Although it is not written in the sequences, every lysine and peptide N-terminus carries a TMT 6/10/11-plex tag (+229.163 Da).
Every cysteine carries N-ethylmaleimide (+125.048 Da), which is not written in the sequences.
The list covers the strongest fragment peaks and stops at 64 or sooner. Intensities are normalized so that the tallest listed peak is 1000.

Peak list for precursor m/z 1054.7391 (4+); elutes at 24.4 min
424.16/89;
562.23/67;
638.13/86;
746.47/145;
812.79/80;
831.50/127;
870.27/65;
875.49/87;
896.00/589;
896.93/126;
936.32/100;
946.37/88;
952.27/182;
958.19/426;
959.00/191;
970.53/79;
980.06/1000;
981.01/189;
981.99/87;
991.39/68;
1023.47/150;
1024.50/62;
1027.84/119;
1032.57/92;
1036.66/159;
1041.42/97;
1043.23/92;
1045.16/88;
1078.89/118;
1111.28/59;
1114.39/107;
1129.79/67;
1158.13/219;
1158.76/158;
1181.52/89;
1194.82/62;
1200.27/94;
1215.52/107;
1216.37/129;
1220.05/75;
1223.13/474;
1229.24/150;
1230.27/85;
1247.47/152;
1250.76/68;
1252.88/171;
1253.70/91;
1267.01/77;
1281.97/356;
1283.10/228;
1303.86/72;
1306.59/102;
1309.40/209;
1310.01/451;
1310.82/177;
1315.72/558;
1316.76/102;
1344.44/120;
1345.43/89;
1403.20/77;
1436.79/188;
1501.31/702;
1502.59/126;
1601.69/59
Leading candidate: KWENEEEEEEPAPTSAEGEGNAEGPDAEAGSASTPR (prob. 90%)
Mods: only the fixed ones
Formula: C169[13C]8H269N45[15N]2O72
Precursor error: +5.5 ppm
Explained intensity: 37%
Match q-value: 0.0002
Source protein: Voltage-gated hydrogen channel 1 (Hvcn1, Q3U2S8)
Location: 44-79
Organism: Mus musculus
Observed mass: 4214.927 Da
Order not shown by the fragments: K1-E6, P11-A12, P13-A16, E17-E19, G20-A22, G24-D26, A29-R36
Fragment matches: 746.47 y8 | 875.49 y9 | 946.37 y10 | 1215.52 y13 | 1129.79 y24^2 | 638.13 b6^2 | 831.50 b9^2 | 896.00 b10^2 | 980.06 b12^2 | 1158.13 b16^2 | 1315.72 b19^2 | 1436.79 b22^2 | 1501.31 b23^2 | 1344.44 b20^2 or y14

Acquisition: Sample: Mus musculus. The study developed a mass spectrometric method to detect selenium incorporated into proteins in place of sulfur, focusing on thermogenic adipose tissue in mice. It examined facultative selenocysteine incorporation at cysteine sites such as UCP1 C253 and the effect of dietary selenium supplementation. Digestion of the proteins employed trypsin. Acquired on LTQ Orbitrap Velos with CID. MS2 resolution: low (0.5 m/z tolerance).